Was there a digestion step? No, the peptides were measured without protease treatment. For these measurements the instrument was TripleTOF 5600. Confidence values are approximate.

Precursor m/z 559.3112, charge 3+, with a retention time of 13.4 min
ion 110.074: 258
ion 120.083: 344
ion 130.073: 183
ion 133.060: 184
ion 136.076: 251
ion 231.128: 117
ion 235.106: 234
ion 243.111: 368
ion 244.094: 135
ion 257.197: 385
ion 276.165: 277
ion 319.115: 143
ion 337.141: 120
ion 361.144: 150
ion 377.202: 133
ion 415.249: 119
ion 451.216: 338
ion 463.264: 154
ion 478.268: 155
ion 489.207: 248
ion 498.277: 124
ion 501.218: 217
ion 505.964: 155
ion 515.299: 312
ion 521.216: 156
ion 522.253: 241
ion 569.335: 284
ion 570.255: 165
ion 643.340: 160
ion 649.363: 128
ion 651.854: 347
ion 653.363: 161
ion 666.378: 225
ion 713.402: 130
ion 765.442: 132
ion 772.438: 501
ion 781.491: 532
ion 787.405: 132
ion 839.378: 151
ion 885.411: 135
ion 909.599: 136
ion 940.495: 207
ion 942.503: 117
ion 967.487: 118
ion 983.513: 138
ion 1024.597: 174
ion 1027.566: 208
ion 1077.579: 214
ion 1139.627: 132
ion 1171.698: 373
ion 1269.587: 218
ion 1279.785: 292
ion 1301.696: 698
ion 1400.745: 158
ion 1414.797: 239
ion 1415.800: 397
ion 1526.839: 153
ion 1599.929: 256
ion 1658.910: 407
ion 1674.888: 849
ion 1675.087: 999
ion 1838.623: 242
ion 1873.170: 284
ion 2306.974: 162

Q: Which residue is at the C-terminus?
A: G = glycine.

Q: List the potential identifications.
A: KFHRVIKDFMIQGG 0.99

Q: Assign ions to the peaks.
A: 110.074 [imm(H)], 120.083 [imm(F)], 130.073 [b2-NH3^2+], 133.060 [y2], 243.111 [y3-H2O], 244.094 [y3-NH3], 276.165 [b2], 569.335 [b4], 643.340 [b10-NH3^2+], 651.854 [b10^2+], 772.438 [b12^2+], 781.491 [b6], 909.599 [b7], 1024.597 [b8], 1171.698 [b9], 1400.745 [y12], 1415.800 [b11], 1526.839 [b12-NH3]